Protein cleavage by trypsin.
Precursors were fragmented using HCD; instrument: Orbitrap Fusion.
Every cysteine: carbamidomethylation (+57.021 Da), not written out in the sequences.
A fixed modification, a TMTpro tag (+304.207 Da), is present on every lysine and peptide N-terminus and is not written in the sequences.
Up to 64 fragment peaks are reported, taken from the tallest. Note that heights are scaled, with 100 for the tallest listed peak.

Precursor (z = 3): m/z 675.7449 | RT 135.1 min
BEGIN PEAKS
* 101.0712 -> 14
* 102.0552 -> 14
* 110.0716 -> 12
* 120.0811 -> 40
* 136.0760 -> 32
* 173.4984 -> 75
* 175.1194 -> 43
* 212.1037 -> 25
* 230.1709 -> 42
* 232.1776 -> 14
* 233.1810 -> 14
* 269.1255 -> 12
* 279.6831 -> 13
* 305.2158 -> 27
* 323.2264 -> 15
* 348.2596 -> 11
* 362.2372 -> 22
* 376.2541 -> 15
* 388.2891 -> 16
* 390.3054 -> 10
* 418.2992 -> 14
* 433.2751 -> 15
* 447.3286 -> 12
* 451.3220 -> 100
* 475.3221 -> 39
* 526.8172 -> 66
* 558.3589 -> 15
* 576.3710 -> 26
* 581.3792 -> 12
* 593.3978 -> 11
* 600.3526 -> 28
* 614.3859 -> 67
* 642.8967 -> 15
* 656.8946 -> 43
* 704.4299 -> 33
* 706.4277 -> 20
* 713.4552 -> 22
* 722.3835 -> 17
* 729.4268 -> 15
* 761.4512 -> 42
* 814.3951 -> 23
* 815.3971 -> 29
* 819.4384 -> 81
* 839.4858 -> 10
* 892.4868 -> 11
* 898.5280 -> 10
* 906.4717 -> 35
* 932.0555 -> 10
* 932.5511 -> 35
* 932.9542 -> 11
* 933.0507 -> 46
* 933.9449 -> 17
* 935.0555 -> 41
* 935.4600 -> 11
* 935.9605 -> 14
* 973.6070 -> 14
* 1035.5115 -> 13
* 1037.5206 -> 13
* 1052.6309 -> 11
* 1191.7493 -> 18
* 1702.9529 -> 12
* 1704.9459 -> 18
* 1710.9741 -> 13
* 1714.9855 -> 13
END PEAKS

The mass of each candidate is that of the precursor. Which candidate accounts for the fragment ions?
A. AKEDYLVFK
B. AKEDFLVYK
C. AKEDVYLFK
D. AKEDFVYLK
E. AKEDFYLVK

AKEDFLVYK, candidate B.

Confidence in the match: 0.99
Fragment assignments:
451.3220,y1
614.3859,y2
713.4552,y3
973.6070,y5
376.2541,b1
1052.6309,b4
526.8172,b4++
600.3526,b5++
656.8946,b6++
706.4277,b7++
348.2596,a1
102.0552,Imm-E
120.0811,Imm-F
136.0760,Imm-Y
305.2158,tag ion